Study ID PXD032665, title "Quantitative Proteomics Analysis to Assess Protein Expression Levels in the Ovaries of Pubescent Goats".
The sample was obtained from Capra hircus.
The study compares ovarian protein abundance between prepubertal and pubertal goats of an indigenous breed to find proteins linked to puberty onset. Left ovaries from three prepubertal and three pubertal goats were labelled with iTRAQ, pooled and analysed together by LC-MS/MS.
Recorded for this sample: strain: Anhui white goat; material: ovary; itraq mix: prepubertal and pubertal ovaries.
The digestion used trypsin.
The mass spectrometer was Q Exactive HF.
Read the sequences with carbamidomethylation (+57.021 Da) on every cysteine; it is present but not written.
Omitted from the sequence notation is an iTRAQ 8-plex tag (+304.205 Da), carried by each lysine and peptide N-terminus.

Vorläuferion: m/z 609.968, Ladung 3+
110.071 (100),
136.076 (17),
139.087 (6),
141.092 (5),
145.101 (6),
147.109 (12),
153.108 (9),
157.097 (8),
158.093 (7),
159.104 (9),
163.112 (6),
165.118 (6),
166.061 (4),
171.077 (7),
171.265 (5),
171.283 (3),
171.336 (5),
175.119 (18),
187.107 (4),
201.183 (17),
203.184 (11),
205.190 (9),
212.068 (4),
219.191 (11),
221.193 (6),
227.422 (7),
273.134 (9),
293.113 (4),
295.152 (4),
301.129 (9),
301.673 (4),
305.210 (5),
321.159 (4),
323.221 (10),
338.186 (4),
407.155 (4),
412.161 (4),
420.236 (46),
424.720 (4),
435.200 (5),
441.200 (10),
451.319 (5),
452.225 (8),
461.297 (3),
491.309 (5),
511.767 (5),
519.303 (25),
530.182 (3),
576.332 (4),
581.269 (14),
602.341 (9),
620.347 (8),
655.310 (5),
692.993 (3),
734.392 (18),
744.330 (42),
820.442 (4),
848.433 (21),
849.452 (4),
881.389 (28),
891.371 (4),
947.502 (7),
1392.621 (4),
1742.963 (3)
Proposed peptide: DVTNNVHYENYR [99%]
Modifications: only the fixed ones
Elemental formula: C72[13C]7H118N23[15N]O26
Intensity explained: 66%
Cleavages seen: 11 of 11
Observed mass: 1826.882 Da
Residues whose order the peaks leave open: none
What each peak is:
110.071,immonium H
136.076,immonium Y
158.093,y(1)-NH3
175.119,y(1)
273.134,internal-HY-CO
293.113,internal-YE
301.129,internal-HY
305.210,cleaved tag
321.159,y(2)-NH3
338.186,y(2)
407.155,internal-YEN
420.236,b(1)
435.200,y(3)-NH3
441.200,y(6) 2+
452.225,y(3)
491.309,a(2)
519.303,b(2)
581.269,y(4)
602.341,b(3)-H2O
620.347,b(3)
655.310,y(10) 2+
734.392,b(4)
744.330,y(5)
820.442,a(5)
848.433,b(5)
881.389,y(6)
947.502,b(6)